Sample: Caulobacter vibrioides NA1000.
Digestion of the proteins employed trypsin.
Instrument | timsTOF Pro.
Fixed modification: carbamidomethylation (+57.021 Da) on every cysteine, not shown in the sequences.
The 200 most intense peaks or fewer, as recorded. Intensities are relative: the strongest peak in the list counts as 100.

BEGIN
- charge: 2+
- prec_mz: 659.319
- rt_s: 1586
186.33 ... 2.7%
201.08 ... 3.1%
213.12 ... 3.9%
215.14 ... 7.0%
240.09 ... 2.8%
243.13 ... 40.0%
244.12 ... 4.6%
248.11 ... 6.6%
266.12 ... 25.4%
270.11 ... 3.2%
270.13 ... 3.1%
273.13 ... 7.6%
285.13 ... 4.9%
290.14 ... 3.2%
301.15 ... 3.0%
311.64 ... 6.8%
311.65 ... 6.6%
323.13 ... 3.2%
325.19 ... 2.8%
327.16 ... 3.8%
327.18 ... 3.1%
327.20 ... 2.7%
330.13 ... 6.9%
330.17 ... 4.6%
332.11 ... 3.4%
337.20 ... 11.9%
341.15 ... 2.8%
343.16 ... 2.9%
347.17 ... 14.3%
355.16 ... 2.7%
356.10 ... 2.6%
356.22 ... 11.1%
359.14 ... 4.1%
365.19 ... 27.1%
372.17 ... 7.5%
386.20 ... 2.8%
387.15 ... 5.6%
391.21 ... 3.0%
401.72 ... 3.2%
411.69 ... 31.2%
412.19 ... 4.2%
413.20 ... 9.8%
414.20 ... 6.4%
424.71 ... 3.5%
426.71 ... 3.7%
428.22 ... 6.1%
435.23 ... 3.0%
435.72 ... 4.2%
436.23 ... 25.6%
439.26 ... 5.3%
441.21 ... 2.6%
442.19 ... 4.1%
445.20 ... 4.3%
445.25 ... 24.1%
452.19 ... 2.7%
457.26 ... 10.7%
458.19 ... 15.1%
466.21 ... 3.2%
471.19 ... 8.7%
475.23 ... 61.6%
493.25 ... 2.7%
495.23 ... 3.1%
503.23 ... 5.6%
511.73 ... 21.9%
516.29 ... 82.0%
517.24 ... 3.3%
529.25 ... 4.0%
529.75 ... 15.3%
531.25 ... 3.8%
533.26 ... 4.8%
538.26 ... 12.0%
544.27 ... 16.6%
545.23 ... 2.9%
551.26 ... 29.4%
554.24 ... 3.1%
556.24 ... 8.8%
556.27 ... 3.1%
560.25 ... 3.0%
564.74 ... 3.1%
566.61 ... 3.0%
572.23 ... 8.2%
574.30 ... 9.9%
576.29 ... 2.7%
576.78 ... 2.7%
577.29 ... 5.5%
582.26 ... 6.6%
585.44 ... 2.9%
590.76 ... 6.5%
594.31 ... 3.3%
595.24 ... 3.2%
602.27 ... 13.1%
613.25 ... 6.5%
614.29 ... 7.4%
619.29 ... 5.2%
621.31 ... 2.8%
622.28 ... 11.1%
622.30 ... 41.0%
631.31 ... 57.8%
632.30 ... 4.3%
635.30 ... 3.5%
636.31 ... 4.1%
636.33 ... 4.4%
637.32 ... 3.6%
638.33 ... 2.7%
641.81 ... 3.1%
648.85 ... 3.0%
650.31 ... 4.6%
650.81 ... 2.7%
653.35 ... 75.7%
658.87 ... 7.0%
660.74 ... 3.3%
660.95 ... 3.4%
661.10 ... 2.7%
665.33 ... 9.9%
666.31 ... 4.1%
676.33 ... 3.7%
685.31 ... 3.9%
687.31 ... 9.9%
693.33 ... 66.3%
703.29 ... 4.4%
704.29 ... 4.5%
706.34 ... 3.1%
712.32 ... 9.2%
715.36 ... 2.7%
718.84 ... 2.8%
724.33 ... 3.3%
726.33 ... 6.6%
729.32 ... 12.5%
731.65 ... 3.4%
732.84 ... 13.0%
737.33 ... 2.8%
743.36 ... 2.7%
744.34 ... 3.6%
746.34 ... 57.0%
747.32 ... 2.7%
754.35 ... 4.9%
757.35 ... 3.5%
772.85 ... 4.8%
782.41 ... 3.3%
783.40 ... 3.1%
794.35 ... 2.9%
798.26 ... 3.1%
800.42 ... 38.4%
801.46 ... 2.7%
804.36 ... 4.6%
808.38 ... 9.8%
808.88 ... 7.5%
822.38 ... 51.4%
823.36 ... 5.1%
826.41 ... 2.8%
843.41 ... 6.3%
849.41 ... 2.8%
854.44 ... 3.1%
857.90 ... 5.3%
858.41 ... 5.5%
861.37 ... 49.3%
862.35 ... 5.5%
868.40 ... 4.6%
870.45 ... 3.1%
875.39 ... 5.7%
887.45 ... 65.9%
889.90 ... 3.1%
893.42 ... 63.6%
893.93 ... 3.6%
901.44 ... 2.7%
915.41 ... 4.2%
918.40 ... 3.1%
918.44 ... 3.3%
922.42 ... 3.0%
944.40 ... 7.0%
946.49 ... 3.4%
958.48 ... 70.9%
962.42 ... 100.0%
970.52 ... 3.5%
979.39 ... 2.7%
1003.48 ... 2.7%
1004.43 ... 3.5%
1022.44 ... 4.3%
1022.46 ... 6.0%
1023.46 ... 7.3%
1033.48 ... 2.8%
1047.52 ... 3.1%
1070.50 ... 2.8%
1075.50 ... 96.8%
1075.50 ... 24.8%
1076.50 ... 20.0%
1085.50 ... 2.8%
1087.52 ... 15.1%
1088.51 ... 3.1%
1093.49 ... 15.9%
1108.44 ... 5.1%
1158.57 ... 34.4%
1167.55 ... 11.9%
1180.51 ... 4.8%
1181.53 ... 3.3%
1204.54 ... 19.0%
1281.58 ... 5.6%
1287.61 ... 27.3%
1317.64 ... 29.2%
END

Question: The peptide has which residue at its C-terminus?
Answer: R, that is, arginine.

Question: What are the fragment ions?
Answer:
| m/z | ion |
|---|---|
| 962.42 | y9 |
| 475.23 | y4 |
| 631.31 | y6 |
| 746.34 | y7 |
| 861.37 | y8 |
| 243.13 | b2 |
| 1075.50 | y10 |
| 1076.50 | y10+i |
| 1204.54 | y11 |
| 529.75 | y10-NH3^2 |
| 458.19 | y4-NH3 |
| 729.32 | y7-NH3 |
| 538.26 | y10^2 |
| 356.22 | b3 |
| 457.26 | b4 |
| 574.30 | y5 |
| 687.31 | b6 |
| 614.29 | y6-NH3 |
| 215.14 | a2 |
| 944.40 | y9-H2O |
| 726.33 | b7-H2O |
| 843.41 | b8 |
| 387.15 | int. DDGV |
| 439.26 | b4-H2O |
| 650.31 | p-H2O^2 |
| 330.17 | int. ITD |
| 445.20 | int. ITDD |
| 529.25 | y10-H2O^2 |
| 744.34 | b7 |
| 332.11 | int. TDD |
| 290.14 | y2 |
| 650.81 | p-H2O^2+i |

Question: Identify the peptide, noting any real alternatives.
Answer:
1) IEITDDGVGQDR (0.99)

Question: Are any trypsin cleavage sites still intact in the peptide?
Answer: No missed cleavages.

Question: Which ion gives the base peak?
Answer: The signal at m/z 962.42 corresponds to y9, namely the last 9 residues (TDDGVGQDR), charge 1+.

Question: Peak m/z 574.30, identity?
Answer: The peak at m/z 574.30 comes from y5, that is, the last 5 residues (VGQDR), charge 1+.